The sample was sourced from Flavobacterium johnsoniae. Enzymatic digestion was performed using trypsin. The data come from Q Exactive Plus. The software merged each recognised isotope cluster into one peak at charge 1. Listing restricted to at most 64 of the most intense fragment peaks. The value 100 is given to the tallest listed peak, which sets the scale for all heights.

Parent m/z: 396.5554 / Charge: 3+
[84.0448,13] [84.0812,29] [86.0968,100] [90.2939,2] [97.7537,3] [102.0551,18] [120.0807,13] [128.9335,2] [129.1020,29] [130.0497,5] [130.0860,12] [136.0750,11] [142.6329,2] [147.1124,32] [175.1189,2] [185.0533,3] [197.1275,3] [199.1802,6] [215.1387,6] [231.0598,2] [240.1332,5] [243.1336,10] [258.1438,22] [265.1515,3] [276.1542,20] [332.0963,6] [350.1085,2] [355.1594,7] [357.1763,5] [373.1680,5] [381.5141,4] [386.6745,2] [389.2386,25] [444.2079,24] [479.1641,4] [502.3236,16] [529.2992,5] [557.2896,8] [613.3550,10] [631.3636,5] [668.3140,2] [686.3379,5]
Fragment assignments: y1 = 147.1124, y2 = 276.1542, y3 = 389.2386, y4 = 502.3236, y5 = 631.3636, b3 = 373.1680, b4 = 444.2079, b5 = 557.2896, b6 = 686.3379, y1-H2O = 129.1020, y1-NH3 = 130.0860, y2-H2O = 258.1438, y5-H2O = 613.3550, b3-H2O = 355.1594, a5 = 529.2992, int LE-CO = 215.1387, int LE = 243.1336, imm E-H2O = 84.0448, imm K-NH3 = 84.0812, imm L/I = 86.0968, imm E = 102.0551
ID: DKEALEIIEK, 99%
Modifications: none
Chemical formula: C52H90N12O19
Calculated mass: 1186.6445 Da
Taxon: Flavobacterium johnsoniae
Measured neutral mass: 1186.644 Da